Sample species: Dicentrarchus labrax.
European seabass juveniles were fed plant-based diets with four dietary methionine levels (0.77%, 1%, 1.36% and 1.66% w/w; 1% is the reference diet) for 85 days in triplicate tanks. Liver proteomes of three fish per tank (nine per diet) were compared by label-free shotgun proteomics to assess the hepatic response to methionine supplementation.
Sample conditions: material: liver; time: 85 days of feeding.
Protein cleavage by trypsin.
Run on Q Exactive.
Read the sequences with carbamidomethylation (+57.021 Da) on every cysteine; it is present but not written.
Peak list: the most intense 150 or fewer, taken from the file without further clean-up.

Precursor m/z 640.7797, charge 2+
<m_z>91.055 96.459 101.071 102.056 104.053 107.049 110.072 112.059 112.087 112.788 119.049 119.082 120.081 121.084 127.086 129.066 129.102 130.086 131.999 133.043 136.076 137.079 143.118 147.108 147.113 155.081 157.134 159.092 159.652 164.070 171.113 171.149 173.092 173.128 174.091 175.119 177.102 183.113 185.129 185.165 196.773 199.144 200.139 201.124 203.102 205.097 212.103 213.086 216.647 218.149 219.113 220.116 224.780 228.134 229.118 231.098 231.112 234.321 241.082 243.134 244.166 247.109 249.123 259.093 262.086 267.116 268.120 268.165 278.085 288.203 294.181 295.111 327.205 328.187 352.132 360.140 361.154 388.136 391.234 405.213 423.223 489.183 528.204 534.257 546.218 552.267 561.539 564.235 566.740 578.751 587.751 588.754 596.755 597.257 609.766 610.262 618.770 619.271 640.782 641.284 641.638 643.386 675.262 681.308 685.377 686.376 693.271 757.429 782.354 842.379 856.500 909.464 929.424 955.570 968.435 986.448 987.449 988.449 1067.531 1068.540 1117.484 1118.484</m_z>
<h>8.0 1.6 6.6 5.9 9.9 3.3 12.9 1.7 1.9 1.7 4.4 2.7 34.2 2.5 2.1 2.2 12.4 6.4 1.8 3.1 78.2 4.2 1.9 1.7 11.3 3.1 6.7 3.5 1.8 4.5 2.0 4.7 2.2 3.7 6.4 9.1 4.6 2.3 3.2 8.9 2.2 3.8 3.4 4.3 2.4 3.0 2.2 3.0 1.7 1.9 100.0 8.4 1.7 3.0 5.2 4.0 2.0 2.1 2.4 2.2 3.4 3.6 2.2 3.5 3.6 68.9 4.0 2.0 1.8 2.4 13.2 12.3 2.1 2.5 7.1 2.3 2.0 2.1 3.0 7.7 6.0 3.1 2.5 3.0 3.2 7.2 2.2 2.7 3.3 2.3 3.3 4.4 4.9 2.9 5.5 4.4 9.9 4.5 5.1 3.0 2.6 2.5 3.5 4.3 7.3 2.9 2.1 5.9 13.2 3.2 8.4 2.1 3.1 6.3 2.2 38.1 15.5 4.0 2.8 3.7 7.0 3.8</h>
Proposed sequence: YMGFTEEEFK
Estimated confidence: very high
Alternative assignments: none found
Formula: C59H81N11O19S
Calculated monoisotopic mass: 1279.5431 Da
Precursor mass error: +1.4 ppm
Intensity explained: 52%
Bond coverage: 9 of 9
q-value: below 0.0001
Protein match: Adenosine deaminase (ada, A0A8C4EY27)
Stretches of unproven order: none
Annotation:
* 147.11 = y1 +K
* 294.18 = y2 +F
* 423.22 = y3 +E
* 552.27 = y4 +E
* 681.31 = y5 +E
* 782.35 = y6 +T
* 929.42 = y7 +F
* 986.45 = y8 +G
* 1117.48 = y9 +M
* 295.11 = b2 +YM
* 352.13 = b3 +G
* 129.10 = y1-H2O
* 130.09 = y1-NH3
* 405.21 = y3-H2O
* 534.26 = y4-H2O
* 968.44 = y8-H2O
* 267.12 = a2
* 640.78 = p^2+
* 177.10 = internal GF-CO
* 203.10 = internal TE-CO
* 205.10 = internal GF
* 213.09 = internal TE-H2O
* 231.10 = internal TE
* 231.11 = internal FT-H2O
* 241.08 = internal EE-H2O
* 249.12 = internal FT
* 259.09 = internal EE
* 360.14 = internal TEE
* 388.14 = internal EEE
* 489.18 = internal TEEE
* 102.06 = E immonium
* 104.05 = M immonium
* 120.08 = F immonium
* 136.08 = Y immonium
* 121.08 = F immonium iso1
* 137.08 = Y immonium iso1
* 268.12 = a2 iso1
* 641.28 = p^2+ iso1
* 987.45 = y8 iso1
* 988.45 = y8 iso2
* 1118.48 = y9 iso1